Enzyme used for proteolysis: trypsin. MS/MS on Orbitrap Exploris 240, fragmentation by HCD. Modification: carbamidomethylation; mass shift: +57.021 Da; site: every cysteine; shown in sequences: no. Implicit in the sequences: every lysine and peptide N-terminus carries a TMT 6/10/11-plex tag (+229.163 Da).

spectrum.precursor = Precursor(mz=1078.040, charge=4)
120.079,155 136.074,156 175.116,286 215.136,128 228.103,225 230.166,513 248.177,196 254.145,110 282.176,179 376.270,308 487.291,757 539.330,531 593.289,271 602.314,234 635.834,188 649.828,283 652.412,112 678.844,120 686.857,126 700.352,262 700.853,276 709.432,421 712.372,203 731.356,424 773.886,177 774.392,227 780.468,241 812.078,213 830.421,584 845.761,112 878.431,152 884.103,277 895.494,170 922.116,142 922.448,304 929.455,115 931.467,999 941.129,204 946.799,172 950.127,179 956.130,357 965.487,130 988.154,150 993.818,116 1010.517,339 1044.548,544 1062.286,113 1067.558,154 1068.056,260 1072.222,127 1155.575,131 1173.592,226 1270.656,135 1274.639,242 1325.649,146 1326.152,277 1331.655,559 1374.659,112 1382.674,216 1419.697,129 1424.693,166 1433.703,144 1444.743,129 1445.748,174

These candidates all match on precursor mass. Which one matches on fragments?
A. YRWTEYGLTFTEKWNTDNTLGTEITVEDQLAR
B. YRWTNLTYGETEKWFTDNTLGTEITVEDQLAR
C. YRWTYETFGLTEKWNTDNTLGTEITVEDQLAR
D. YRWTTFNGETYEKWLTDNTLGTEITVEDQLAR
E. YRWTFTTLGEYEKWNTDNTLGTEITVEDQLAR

A, which is YRWTEYGLTFTEKWNTDNTLGTEITVEDQLAR. Per candidate, the matched b and y ions number 23 for A, 17 for B, 20 for C, 20 for D and 18 for E.

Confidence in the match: secure
Assignments: immonium F = 120.079, immonium Y = 136.074, y_1 = 175.116, int. LT = 215.136, whole tag = 230.166, y_4 = 487.291, b_7++ = 593.289, y_5 = 602.314, b_8++ = 649.828, b_9++ = 700.352, b_9++ isotope = 700.853, y_6 = 731.356, b_10++ = 773.886, b_10++ isotope = 774.392, b_15+++ = 812.078, y_7 = 830.421, b_16+++ = 845.761, b_17+++ = 884.103, b_18+++ = 922.116, b_18+++ isotope = 922.448, y_17-H2O++ = 929.455, y_8 = 931.467, b_5 = 965.487, y_9 = 1044.548, b_13++ = 1067.558, b_13++ isotope = 1068.056, y_10-H2O = 1155.575, y_10 = 1173.592, y_11 = 1274.639, b_17++ = 1325.649, b_17++ isotope = 1326.152, y_12 = 1331.655, b_18++ = 1382.674, y_13 = 1444.743, y_13 isotope = 1445.748